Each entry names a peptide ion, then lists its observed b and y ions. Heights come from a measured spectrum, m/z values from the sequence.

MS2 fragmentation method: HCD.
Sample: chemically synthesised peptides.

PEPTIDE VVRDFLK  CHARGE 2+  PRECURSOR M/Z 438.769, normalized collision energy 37
147.113 42 [y1]
199.144 8 [b2]
235.640 9 [b4(2+)]
260.197 8 [y2]
355.245 13 [b3]
389.235 2 [y6(2+)]
407.265 4 [y3]
470.272 100 [b4]
522.292 2 [y4]
617.341 70 [b5]
678.393 8 [y5]
730.425 14 [b6]
777.462 10 [y6]

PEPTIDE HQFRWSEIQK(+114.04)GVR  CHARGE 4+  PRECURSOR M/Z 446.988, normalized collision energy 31
175.119 22 [y1]
266.125 10 [b2]
274.187 8 [y2]
285.151 4 [b4(2+)]
287.177 2 [y4(2+)]
331.209 96 [y3]
413.193 4 [b3]
421.706 14 [b6(2+)]
485.581 2 [b10(3+)]
486.228 100 [b7(2+)]
542.770 40 [b8(2+)]
573.347 28 [y4]
606.799 36 [b9(2+)]
701.405 6 [y5]
842.406 2 [b6]
971.448 17 [b7]
1084.532 7 [b8]

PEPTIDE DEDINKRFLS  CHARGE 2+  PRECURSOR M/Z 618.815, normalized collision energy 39
106.050 7 [y1]
219.134 6 [y2]
245.077 100 [b2]
325.703 1 [y5(2+)]
360.104 98 [b3]
382.724 10 [y6(2+)]
436.217 8 [b7(2+)]
439.266 10 [y7(2+)]
473.188 2 [b4]
496.780 10 [y8(2+)]
509.751 2 [b8(2+)]
522.303 25 [y4]
561.301 4 [y9(2+)]
566.293 3 [b9(2+)]
650.398 27 [y5]
764.441 68 [y6]
871.427 3 [b7]
877.525 22 [y7]
992.552 24 [y8]

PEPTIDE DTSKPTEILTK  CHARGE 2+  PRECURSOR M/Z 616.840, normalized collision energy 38
147.113 36 [y1]
217.082 12 [b2]
248.160 60 [y2]
304.114 1 [b3]
361.245 30 [y3]
380.180 1 [b7(2+)]
401.239 8 [y7(2+)]
432.209 4 [b4]
465.287 6 [y8(2+)]
474.329 18 [y4]
508.803 2 [y9(2+)]
529.262 2 [b5]
559.327 3 [y10(2+)]
603.371 7 [y5]
630.309 1 [b6]
704.419 9 [y6]
759.352 21 [b7]
801.472 100 [y7]
872.436 13 [b8]
929.567 6 [y8]
985.520 3 [b9]
1016.599 7 [y9]

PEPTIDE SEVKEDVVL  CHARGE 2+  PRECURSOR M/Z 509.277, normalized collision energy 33
132.102 76 [y1]
217.082 29 [b2]
231.170 27 [y2]
316.150 9 [b3]
344.661 6 [b6(2+)]
444.245 11 [b4]
573.288 12 [b5]
688.315 58 [b6]
702.403 4 [y6]
787.383 100 [b7]
801.472 5 [y7]
886.452 14 [b8]

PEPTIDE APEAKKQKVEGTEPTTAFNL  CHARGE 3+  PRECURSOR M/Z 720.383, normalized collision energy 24
132.102 10 [y1]
169.097 2 [b2]
246.145 38 [y2]
298.140 3 [b3]
393.213 9 [y3]
464.250 2 [y4]
490.798 2 [b9(2+)]
497.272 2 [b5]
555.319 2 [b10(2+)]
698.875 26 [b13(2+)]
797.925 14 [b15(2+)]
848.449 28 [b16(2+)]
883.968 100 [b17(2+)]
957.502 64 [b18(2+)]
1014.523 20 [b19(2+)]
1396.743 3 [b13]

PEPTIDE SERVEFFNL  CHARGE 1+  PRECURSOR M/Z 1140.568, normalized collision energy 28
373.183 31 [b3]
393.213 17 [y3]
601.294 73 [b5]
748.362 24 [b6]
895.431 25 [b7]
924.494 100 [y7]
1009.474 53 [b8]

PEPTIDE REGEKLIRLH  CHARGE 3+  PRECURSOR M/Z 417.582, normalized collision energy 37
156.077 72 [y1]
269.161 17 [y2]
269.677 4 [y4(2+)]
286.151 12 [b2]
300.659 1 [b5(2+)]
326.219 9 [y5(2+)]
343.172 25 [b3]
357.201 16 [b6(2+)]
390.266 1 [y6(2+)]
413.743 1 [b7(2+)]
425.262 30 [y3]
472.215 73 [b4]
491.793 24 [b8(2+)]
538.346 100 [y4]
548.335 4 [b9(2+)]
600.310 63 [b5]
651.430 59 [y5]
713.394 6 [b6]
779.525 5 [y6]
826.478 4 [b7]